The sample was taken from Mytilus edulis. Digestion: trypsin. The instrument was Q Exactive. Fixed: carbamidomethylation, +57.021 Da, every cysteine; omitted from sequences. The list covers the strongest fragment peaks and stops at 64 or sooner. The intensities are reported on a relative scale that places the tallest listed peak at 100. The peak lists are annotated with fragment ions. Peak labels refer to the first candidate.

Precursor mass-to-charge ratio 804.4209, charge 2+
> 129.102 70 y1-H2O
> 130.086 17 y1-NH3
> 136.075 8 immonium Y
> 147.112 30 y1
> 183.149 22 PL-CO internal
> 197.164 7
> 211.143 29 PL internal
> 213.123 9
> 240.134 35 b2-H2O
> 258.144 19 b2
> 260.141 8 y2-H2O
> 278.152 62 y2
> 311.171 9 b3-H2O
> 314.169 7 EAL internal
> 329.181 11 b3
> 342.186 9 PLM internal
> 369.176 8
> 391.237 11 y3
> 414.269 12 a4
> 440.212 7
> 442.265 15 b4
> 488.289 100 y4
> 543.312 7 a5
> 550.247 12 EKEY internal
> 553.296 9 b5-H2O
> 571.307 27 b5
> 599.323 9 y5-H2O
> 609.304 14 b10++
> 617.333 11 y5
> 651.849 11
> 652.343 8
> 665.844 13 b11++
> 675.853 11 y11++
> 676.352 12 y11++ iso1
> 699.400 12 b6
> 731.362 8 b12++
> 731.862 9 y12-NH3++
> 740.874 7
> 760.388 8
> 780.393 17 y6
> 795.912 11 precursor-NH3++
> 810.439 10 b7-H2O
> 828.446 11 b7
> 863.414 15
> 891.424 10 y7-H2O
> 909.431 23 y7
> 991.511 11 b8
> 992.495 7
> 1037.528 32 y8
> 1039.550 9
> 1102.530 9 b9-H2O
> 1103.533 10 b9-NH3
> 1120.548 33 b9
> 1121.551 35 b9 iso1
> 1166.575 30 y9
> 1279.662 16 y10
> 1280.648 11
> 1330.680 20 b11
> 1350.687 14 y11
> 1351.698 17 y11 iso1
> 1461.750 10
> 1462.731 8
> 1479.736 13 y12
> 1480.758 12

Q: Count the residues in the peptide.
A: Residues: 13.

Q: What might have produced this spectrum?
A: KEALEKEYEPLMK
Probability: 0.99

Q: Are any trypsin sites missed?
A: 2 missed, following K1 and K6.

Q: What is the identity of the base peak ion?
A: The m/z 488.289 peak is y4, meaning the last 4 residues (PLMK), charge 1+.

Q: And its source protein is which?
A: HSP90B (MEDL_30224, A0A8S3SEB5), residues 271 to 283.